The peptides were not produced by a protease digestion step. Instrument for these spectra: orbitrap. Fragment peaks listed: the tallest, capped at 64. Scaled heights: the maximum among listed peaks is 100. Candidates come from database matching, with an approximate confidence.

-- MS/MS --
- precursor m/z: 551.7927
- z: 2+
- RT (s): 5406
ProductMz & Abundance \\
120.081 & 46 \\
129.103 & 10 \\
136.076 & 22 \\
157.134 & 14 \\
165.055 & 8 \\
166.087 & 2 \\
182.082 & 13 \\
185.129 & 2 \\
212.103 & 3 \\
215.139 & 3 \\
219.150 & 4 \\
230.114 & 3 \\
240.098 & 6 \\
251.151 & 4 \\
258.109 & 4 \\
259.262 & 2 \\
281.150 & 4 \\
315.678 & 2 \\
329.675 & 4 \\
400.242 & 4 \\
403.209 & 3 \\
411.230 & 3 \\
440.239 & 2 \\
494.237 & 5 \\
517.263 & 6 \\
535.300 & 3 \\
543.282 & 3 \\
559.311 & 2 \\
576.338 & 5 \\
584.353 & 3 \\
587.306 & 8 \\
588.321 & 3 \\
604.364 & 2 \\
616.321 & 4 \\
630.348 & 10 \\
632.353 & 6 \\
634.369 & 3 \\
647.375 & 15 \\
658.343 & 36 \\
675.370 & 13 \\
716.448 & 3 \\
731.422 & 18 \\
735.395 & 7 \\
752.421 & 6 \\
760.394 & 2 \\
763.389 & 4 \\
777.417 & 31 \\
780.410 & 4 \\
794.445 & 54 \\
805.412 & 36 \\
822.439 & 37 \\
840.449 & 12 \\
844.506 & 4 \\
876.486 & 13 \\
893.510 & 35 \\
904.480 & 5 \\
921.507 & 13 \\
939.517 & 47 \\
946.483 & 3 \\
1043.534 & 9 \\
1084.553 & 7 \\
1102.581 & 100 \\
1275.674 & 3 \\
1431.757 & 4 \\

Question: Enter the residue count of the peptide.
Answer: 9 amino acid residues.

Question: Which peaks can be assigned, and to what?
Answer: {"y1": 182.082, "y2": 281.150, "y8": 946.483, "b3": 400.242, "b6": 675.370, "b7": 822.439, "b8": 921.507, "b4-NH3": 440.239, "b5-NH3": 587.306, "b6-NH3": 658.343, "b6-NH3^2+": 329.675, "b7-NH3": 805.412, "b7-NH3^2+": 403.209, "b8-NH3": 904.480, "a6": 647.375, "a7": 794.445, "a8": 893.510, "precursor-NH3^2+": 543.282, "precursor": 1102.581, "Imm-F": 120.081, "Imm-Y": 136.076}

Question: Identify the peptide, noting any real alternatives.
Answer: RSRGFAFVY
Est. probability: 99%
Other possibilities: -
Probably mixed in: QEIPVNVRF [z=2] - y1 166.087, b2 258.109, y4 535.300, y5 634.369, y6 731.422, y7 844.506